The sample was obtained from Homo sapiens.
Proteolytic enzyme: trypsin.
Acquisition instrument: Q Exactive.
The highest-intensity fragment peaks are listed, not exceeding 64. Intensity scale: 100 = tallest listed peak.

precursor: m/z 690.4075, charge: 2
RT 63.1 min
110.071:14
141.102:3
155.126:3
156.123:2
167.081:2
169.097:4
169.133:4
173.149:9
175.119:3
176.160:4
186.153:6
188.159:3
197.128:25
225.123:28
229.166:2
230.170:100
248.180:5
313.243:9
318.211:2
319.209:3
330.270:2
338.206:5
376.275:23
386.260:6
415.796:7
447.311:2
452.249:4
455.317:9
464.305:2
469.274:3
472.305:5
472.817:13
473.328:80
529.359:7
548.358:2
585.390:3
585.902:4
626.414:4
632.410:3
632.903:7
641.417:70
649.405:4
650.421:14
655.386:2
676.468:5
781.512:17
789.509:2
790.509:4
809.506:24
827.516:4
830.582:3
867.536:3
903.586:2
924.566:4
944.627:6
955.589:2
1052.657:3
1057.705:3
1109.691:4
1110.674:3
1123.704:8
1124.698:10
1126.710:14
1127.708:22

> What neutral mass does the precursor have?
It is 1378.800 Da, since (m/z − 1.00728) × 2 gives that value.

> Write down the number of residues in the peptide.
Number of residues: 7.

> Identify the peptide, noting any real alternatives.
(ac)-S(ph)LLNK(tmt)PK(tmt)
Probability correct: 99%
Competing matches: -

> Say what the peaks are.
b2-H3PO4 = 225.12, cleaved tag = 230.17, b3-H3PO4 = 338.21, y1 = 376.28, b4-H3PO4 = 452.25, y2-H2O = 455.32, y4-NH3^2 = 464.31, NK(tmt) internal = 472.31, y4^2 = 472.82, y2 = 473.33, y5^2 = 529.36, LNK(tmt) internal = 585.39, y6^2 = 585.90, p-H3PO4^2 = 641.42, b5-H3PO4 = 809.51, y3 = 830.58, y4 = 944.63, y5 = 1057.71

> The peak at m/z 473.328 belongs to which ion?
The signal at m/z 473.328 corresponds to y2, namely the last 2 residues (PK), charge 1+.